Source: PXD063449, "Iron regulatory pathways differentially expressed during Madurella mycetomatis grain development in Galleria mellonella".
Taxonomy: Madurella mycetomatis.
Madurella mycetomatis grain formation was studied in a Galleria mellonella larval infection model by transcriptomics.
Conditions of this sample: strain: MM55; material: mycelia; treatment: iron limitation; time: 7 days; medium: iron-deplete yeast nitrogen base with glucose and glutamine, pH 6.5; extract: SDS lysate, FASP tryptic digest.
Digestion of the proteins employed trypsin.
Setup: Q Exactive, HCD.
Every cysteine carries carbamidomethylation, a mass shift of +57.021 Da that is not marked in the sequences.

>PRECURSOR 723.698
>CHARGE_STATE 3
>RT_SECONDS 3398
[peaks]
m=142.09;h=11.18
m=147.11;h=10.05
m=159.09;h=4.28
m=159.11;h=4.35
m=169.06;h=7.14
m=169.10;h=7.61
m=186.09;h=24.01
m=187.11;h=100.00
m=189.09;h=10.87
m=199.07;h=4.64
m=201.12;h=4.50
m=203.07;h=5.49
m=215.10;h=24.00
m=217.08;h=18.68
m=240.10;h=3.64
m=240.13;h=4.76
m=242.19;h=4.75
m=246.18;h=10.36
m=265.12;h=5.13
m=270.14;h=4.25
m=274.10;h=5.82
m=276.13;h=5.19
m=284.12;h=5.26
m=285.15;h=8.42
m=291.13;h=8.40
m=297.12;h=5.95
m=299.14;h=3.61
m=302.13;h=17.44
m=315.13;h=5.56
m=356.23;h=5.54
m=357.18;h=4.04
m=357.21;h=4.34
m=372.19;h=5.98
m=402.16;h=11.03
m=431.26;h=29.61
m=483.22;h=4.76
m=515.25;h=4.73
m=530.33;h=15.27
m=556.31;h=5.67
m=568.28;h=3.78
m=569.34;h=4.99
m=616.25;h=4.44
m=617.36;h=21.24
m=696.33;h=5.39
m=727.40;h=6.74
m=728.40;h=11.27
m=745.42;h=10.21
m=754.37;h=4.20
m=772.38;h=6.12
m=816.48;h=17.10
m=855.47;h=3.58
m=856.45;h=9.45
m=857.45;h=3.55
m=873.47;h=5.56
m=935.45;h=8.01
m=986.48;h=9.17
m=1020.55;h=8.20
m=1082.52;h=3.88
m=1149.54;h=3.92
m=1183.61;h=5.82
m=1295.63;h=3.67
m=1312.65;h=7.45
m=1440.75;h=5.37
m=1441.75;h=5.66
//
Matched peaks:
147.11  y1
186.09  GQ internal
187.11  a2
189.09  SE-CO internal
199.07  SE-H2O internal
215.10  b2
217.08  SE internal
242.19  IK internal
246.18  y2
274.10  SEG internal
276.13  FQ internal
284.12  b3-H2O
285.15  VGQ internal
297.12  EGQ-H2O internal
302.13  b3
315.13  EGQ internal
356.23  y3-H2O
357.21  y3-NH3
372.19  QSVG internal
402.16  SEGQ internal
431.26  y4
530.33  y5
568.28  KEYF internal
616.25  b6
617.36  y6
727.40  y7-H2O
728.40  y7-NH3
745.42  y7
855.47  y8-H2O
856.45  y8-NH3
857.45  b8
873.47  y8
986.48  b9
1020.55  y9
1149.54  b10
1183.61  y10
1295.63  y11-NH3
1312.65  y11
1440.75  y12
1441.75  y12 iso1
ID: DVSEGQIKEYFQQSVGQVK (high, 99%)
Modified residues: none
Calculated monoisotopic mass: 2168.0750 Da
Share of listed intensity explained: 76%
Protein match: mRNA export protein mlo3 (MMYC01_205711, A0A175W2A7)
Protein positions: 70-88
Protein's organism: Madurella mycetomatis
Measured neutral mass: 2168.072 Da